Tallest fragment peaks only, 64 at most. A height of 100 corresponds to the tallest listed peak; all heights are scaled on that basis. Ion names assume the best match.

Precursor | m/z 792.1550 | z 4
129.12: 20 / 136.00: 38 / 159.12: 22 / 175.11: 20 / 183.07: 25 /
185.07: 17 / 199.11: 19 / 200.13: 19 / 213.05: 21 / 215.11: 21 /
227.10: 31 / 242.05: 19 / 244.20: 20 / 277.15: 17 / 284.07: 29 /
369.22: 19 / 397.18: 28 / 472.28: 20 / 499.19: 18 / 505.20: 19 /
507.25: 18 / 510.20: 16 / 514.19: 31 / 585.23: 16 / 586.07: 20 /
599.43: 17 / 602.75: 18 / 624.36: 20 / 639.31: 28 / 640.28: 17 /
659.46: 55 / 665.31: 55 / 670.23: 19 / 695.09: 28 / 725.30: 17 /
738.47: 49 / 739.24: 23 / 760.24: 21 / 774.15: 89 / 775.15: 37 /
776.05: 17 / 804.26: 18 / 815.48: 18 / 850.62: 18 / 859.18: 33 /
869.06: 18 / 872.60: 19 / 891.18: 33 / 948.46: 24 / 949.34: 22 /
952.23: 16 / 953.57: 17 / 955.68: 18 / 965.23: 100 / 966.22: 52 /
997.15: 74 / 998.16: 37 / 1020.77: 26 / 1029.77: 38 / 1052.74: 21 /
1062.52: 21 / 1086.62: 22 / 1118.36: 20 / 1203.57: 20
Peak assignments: no assignments
Interpretation: not identified
Measured neutral mass: 3164.591 Da

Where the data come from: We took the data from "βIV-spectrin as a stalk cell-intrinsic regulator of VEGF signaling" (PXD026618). Sample from Mus musculus. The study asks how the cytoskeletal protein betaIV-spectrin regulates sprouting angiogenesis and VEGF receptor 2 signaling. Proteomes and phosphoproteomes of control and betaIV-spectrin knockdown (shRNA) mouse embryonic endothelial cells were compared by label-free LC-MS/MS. Conditions of this sample: material: endothelial cells. The spectra were recorded on Orbitrap Fusion Lumos. Low-resolution MS/MS; allow 0.5 m/z on fragment masses.